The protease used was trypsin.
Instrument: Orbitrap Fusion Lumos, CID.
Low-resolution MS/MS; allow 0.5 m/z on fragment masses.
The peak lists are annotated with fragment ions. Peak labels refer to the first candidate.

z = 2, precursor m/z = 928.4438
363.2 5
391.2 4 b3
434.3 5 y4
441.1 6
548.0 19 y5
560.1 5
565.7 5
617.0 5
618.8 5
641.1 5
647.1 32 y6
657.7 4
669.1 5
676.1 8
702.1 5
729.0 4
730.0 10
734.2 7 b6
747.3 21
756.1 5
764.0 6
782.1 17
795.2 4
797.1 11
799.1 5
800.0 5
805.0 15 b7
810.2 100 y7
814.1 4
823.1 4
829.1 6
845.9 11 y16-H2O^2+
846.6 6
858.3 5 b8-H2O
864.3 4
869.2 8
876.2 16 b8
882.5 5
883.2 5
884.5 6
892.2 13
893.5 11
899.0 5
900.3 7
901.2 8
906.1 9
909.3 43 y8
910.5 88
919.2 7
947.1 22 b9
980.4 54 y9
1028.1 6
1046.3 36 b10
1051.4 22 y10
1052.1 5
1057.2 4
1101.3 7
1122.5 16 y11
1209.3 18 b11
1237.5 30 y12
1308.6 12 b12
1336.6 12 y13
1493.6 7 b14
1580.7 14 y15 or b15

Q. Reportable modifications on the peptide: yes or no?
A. Negative.

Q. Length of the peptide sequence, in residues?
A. It contains 17 residues.

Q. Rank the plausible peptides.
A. {"FQDEVDAAAVYVNASTR": "confident"}

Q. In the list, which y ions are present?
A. y4, y5, y6, y7, y8, y9, y10, y11, y12 and y13.

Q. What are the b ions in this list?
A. b3, b6, b7, b8, b9, b10, b11, b12 and b14.